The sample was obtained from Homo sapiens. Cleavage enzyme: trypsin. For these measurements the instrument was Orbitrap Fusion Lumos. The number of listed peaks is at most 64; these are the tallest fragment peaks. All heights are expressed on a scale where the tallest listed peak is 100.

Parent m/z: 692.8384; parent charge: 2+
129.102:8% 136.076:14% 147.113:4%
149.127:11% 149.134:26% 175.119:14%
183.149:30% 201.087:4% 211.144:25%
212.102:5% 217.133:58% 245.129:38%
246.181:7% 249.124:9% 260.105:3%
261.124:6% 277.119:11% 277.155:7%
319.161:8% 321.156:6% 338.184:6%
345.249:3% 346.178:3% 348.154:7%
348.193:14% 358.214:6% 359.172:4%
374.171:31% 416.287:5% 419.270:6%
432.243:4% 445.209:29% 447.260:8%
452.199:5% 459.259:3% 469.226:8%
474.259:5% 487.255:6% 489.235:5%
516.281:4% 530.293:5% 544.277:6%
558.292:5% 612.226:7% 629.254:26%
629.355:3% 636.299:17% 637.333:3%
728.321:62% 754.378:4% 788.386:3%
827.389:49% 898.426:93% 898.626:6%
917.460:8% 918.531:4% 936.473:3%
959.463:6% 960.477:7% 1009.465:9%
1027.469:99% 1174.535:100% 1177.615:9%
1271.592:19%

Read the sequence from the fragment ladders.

Precursor m/z 692.8384, charge 2+, neutral mass 1383.662 Da.

Take water plus a proton (19.018) as the start and read the y series from the C-terminus:
y1 175.119: +156.101 = R
y2 338.184: +163.065 = Y
y3 469.226: +131.042 = M
y4 629.254: +160.028 = C(+57.02)
y5 728.321: +99.067 = V
y6 827.389: +99.068 = V
y7 898.426: +71.037 = A
y8 1027.469: +129.043 = E
y9 1174.535: +147.066 = F
y10 1271.592: +97.057 = P
From the last y ion to the intact peptide (MH+): 113.08 = L/I

Start at 1.007 (a proton) and follow the b series from the N-terminus:
b2 211.144: +210.137 = a gap that could be L/I + P
b3 358.214: +147.070 = F
b4 487.255: +129.041 = E
b5 558.292: +71.037 = A

Record: peptide LPFEAVVC(cam)MYR, matched; mass 1383.668 Da, calculated. The masses do not tell L from I, so that choice is not read from the ladders.

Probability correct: 99%
Matched peaks:
y1	175.119
y2	338.184
y3	469.226
y4	629.254
y5	728.321
y6	827.389
y7	898.426
y8	1027.469
y9	1174.535
y10	1271.592
y10^2+	636.299
b2	211.144
b3	358.214
b4	487.255
b5	558.292
y2-17	321.156
y3-17	452.199
y4-17	612.226
y8-18	1009.465
a2	183.149
a4	459.259
a5	530.293
internal EA	201.087
internal PF-28	217.133
internal PF	245.129
internal FE-28	249.124
internal VC(cam)	260.105
internal FE	277.119
internal FEA	348.154
internal VVC(cam)	359.172
internal PFE	374.171
internal PFEA	445.209
internal PFEAV	544.277
immonium Y	136.076